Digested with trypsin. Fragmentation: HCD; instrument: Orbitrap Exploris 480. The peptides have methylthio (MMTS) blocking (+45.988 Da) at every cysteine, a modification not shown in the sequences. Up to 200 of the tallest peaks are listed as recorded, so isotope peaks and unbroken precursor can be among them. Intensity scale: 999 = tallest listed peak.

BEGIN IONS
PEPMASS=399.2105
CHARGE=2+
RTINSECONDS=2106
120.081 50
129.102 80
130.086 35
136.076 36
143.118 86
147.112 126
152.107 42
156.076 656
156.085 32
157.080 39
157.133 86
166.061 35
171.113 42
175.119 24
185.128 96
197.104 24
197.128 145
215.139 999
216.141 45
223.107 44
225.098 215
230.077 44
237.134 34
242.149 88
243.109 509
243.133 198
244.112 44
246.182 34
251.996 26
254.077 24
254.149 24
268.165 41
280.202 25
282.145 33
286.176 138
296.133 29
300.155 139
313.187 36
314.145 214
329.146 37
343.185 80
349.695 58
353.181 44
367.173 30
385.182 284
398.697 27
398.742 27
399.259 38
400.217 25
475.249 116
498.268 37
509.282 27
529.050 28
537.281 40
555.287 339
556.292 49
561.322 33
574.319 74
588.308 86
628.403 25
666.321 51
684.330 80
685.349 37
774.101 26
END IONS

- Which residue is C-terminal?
  Histidine, symbol H.

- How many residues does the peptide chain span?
  8 residues.

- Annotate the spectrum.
    156.08 y1
  243.11 y2
  314.15 y3
  385.18 y4
  498.27 y5
  555.29 y6
  684.33 y7
  243.13 b2
  300.16 b3
  225.10 y2-H2O
  296.13 y3-H2O
  367.17 y4-H2O
  537.28 y6-H2O
  666.32 y7-H2O
  282.15 b3-H2O
  215.14 a2
  143.12 GI-CO internal
  157.13 IA-CO internal
  171.11 GI internal
  185.13 IA internal
  242.15 GIA internal
  313.19 GIAA internal
  157.08 y1 M+1
  216.14 a2 M+1
  244.11 y2 M+1
  556.29 y6 M+1

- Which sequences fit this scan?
  LEGIAASH (99%)

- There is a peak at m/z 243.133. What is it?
  The annotation at m/z 243.133 is b2, which stands for the first 2 residues (LE), charge 1+.

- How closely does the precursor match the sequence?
  We calculate m/z 399.2112, so the error is -1.8 ppm.

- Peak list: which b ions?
  b2 and b3.